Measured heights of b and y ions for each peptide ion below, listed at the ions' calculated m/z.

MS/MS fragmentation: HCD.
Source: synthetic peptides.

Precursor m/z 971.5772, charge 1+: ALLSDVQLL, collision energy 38
[500.271,18] = b5
[385.245,9] = b4
[298.213,38] = b3
[245.186,6] = y2
[185.128,100] = b2
[132.102,17] = y1

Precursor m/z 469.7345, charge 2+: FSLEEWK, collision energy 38
[791.393,23] = y6
[704.361,17] = y5
[591.277,17] = y4
[462.235,17] = y3
[333.192,72] = y2
[235.108,28] = b2
[147.113,100] = y1

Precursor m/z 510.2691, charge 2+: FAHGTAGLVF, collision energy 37
[854.452,3] = b9
[755.383,51] = b8
[642.299,80] = b7
[585.278,13] = b6
[514.241,13] = b5
[413.193,10] = b4
[356.172,25] = b3
[265.155,16] = y2
[219.113,1] = b2
[166.086,100] = y1

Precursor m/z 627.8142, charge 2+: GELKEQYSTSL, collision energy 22
[1123.527,14] = b10
[1068.557,14] = y9
[1036.495,61] = b9
[955.473,16] = y8
[935.447,40] = b8
[848.415,51] = b7
[827.378,7] = y7
[698.336,3] = y6
[685.352,28] = b6
[570.277,25] = y5
[562.267,20] = b10++
[557.293,7] = b5
[534.782,8] = y9++
[518.751,7] = b9++
[468.227,9] = b8++
[428.250,5] = b4
[424.711,4] = b7++
[407.214,20] = y4
[320.182,25] = y3
[300.155,7] = b3
[219.134,100] = y2
[187.071,14] = b2
[132.102,17] = y1

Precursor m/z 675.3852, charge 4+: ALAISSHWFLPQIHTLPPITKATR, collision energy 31
[1234.727,7] = y11
[1126.604,25] = b10
[1097.668,15] = y10
[1013.520,14] = b9
[1010.081,17] = y17++
[996.620,13] = y9
[917.041,17] = y16++
[908.499,38] = b16++
[883.536,78] = y8
[876.499,6] = y23+++
[866.452,31] = b8
[851.957,7] = b15++
[843.507,15] = y15++
[838.804,87] = y22+++
[815.125,31] = y21+++
[801.433,8] = b14++
[786.965,35] = y14++
[786.483,13] = y7
[777.430,34] = y20+++
[719.409,14] = y18+++
[676.362,100] = b12++
[674.409,5] = y12++
[617.867,31] = y11++
[576.346,43] = y5
[568.307,6] = b15+++
[549.338,4] = y10++
[543.314,5] = b6
[524.979,24] = y14+++
[507.264,5] = b9++
[498.814,7] = y9++
[475.299,16] = y4
[456.282,4] = b5
[442.272,58] = y8++
[412.247,15] = y11+++
[347.204,19] = y3
[288.677,8] = y5++
[276.167,5] = y2
[256.166,46] = b3
[238.153,5] = y4++
[185.128,67] = b2
[175.119,11] = y1

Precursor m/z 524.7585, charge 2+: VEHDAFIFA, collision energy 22
[959.462,7] = b8
[820.399,1] = y7
[812.394,100] = b7
[699.310,26] = b6
[683.340,1] = y6
[552.241,3] = b5
[497.276,1] = y4
[481.204,1] = b4
[480.235,12] = b8++
[406.701,7] = b7++
[366.177,1] = b3
[350.207,2] = y3
[350.158,1] = b6++
[237.123,71] = y2
[229.118,1] = b2

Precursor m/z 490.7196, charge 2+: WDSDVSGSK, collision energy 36
[794.353,64] = y8
[679.326,57] = y7
[592.294,24] = y6
[477.267,51] = y5
[378.198,100] = y4
[302.114,4] = b2
[291.166,47] = y3
[234.145,28] = y2
[147.113,20] = y1

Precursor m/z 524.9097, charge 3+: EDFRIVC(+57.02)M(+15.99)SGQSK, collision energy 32
[920.429,7] = b7
[912.391,7] = y8
[813.323,52] = y7
[760.399,14] = b6
[722.340,20] = y12++
[664.826,39] = y11++
[661.330,16] = b5
[653.292,46] = y6
[591.292,10] = y10++
[548.246,15] = b4
[506.257,100] = y5
[419.225,40] = y4
[407.165,15] = y7++
[245.077,7] = b2
[234.145,34] = y2
[147.113,35] = y1

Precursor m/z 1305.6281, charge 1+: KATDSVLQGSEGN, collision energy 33
[1173.575,14] = b12
[1116.553,27] = b11
[987.511,20] = b10
[900.479,25] = b9
[843.457,91] = b8
[715.398,100] = b7
[704.321,41] = y7
[602.314,91] = b6
[591.237,28] = y6
[503.246,19] = b5
[463.178,19] = y5
[416.214,44] = b4
[301.187,13] = b3
[200.139,9] = b2
[190.082,7] = y2

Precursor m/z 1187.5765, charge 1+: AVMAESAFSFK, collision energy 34
[1017.471,25] = y9
[894.403,7] = b9
[886.430,26] = y8
[815.393,34] = y7
[807.371,16] = b8
[686.351,66] = y6
[660.302,33] = b7
[599.319,56] = y5
[589.265,36] = b6
[528.282,100] = y4
[502.233,37] = b5
[381.213,74] = y3
[373.190,42] = b4
[302.153,66] = b3
[294.181,38] = y2
[171.113,19] = b2
[147.113,24] = y1

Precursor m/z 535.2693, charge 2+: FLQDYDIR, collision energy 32
[922.463,14] = y7
[809.379,100] = y6
[681.320,58] = y5
[566.293,36] = y4
[504.245,1] = b4
[461.735,3] = y7++
[405.193,7] = y6++
[403.230,15] = y3
[389.218,3] = b3
[341.164,1] = y5++
[288.203,72] = y2
[283.650,4] = y4++
[261.160,23] = b2
[175.119,20] = y1

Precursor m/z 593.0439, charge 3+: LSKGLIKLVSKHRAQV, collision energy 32
[1165.716,6] = y10
[1037.621,12] = y9
[924.537,20] = y8
[832.520,42] = y15++
[825.469,32] = y7
[789.004,34] = y14++
[740.503,5] = b7
[738.437,10] = y6
[724.957,100] = y13++
[696.446,13] = y12++
[639.904,19] = y11++
[612.408,6] = b6
[610.342,35] = y5
[583.362,16] = y10++
[519.314,8] = y9++
[499.324,6] = b5
[476.831,2] = b9++
[413.238,9] = y7++
[386.240,3] = b4
[369.722,3] = y6++
[329.218,3] = b3
[305.675,10] = y5++
[201.123,10] = b2
[118.086,8] = y1